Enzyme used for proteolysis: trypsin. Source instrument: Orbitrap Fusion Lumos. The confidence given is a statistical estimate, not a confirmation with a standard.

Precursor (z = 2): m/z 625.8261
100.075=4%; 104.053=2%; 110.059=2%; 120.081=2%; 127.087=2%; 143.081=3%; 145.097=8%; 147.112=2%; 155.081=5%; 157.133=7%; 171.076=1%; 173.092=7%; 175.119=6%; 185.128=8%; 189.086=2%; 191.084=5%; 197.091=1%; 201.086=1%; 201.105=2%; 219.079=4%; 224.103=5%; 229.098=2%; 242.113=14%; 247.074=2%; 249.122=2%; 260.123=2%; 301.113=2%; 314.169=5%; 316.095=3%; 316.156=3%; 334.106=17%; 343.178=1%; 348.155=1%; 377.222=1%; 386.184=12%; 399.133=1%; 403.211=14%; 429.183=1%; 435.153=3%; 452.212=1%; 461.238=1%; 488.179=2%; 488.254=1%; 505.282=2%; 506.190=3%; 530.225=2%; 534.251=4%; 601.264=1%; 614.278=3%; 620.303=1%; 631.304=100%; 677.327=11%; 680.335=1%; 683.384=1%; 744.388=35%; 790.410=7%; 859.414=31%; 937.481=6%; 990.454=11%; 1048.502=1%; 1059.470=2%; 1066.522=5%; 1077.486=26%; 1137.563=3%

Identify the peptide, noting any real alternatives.
LAEFLGDQMVK
Assignment confidence: near certain, 99%

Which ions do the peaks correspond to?
104.053,Imm-M
120.081,Imm-F
147.112,y1
157.133,a2
185.128,b2
314.169,b3
377.222,y3
461.238,b4
488.254,y4-NH3
505.282,y4
620.303,y5
677.327,y6
790.410,y7
937.481,y8
1048.502,y9-H2O
1066.522,y9
1137.563,y10
Further peaks fit a co-eluting peptide: ATSMDLPMPMR (2+, m/z 625.29): b2 173.092, y1 175.119, b3 260.123, y3 403.211, b5 506.190, y4 534.251, y5 631.304, y6 744.388, y7 859.414, y8 990.454, y9 1077.486